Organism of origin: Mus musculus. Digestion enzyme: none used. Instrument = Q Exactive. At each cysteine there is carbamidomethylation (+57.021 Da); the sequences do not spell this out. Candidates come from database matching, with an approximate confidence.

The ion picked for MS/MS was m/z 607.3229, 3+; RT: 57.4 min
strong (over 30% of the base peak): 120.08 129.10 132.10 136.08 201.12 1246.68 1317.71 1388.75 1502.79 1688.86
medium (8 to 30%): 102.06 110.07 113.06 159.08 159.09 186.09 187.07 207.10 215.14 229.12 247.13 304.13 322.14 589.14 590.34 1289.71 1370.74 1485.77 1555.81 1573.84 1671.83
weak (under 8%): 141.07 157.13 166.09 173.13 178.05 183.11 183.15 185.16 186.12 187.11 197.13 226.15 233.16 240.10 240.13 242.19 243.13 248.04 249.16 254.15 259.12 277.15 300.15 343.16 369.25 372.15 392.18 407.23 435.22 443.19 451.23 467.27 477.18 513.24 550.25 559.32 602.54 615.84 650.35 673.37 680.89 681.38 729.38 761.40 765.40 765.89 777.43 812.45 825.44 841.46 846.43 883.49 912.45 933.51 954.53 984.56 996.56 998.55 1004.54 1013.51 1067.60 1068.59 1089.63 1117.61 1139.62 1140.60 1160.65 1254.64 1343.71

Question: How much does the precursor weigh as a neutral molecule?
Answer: From (m/z − 1.00728) × 3 we get 1818.947 Da.

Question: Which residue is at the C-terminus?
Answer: Leucine or isoleucine (L/I).

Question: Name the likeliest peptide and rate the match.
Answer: {"ASYLDKVRALEAANADL": "firm, 99%"}

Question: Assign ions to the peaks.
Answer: 102.06: imm(E), 132.10: y1, 136.08: imm(Y), 141.07: b2-H2O, 159.08: b2, 186.09: internal AN, 187.07: internal AD, 215.14: internal LE-CO, 229.12: y2-H2O, 243.13: internal LE, 247.13: y2, 249.16: internal YL-CO, 277.15: internal YL, 300.15: y3-H2O, 304.13: b3-H2O, 322.14: b3, 372.15: internal ANAD, 392.18: internal YLD, 407.23: a4, 435.22: b4, 550.25: b5, 559.32: b10++, 650.35: b12-H2O++, 933.51: b8, 1004.54: b9, 1246.68: b11, 1317.71: b12, 1370.74: b13-H2O, 1388.75: b13, 1485.77: b14-NH3, 1502.79: b14, 1555.81: b15-H2O, 1573.84: b15, 1671.83: b16-NH3, 1688.86: b16

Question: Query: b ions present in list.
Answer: b2, b3, b4, b5, b8, b9, b10, b11, b12, b13, b14, b15 and b16.